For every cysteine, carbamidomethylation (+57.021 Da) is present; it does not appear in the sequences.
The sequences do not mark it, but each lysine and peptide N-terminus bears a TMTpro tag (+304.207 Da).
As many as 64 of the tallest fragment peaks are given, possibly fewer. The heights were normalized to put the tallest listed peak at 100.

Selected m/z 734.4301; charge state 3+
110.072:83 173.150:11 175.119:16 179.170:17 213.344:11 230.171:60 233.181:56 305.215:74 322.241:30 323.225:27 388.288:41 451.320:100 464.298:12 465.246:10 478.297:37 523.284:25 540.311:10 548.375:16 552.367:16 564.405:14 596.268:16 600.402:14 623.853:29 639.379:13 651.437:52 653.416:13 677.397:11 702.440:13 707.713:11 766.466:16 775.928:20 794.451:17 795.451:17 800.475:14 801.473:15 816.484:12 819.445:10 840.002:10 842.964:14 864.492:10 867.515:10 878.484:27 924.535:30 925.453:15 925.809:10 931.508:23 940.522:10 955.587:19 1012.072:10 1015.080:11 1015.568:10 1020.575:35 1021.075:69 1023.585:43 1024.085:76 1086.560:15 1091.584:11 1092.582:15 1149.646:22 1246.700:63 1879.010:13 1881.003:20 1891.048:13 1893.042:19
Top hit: W(diox)KPPQGTDSIK
Match confidence: 0.90
PTMs: dioxidation on W1
Chemical formula: C81[13C]21H164N18[15N]6O28
Monoisotopic mass: 2200.2674 Da
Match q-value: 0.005
Protein match: Poly(U)-binding-splicing factor PUF60 (PUF60, Q9UHX1)
Stretches of unproven order: P4-Q5
Fragment ions:
y_1+ 451.320
y_2+ 564.405
y_3+ 651.437
y_4+ 766.466
y_5+ 867.515
y_6+ 924.535
y_8+ 1149.646
y_9+ 1246.700
y_9++ 623.853
y_10++ 840.002
b_1+ 523.284
b_2+ 955.587
b_2++ 478.297
b_5++ 639.379
b_8++ 775.928
b_9++ 819.445
int. PPQGTD 596.268
tag ion 305.215

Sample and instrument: The sample is from Homo sapiens. Sample conditions: material: cells; health: childhood B cell precursor acute lymphoblastic leukemia; extract: soluble protein after heat treatment; fraction: 55. Protein cleavage by trypsin. Fragment spectra were generated by HCD and measured on Q Exactive HF.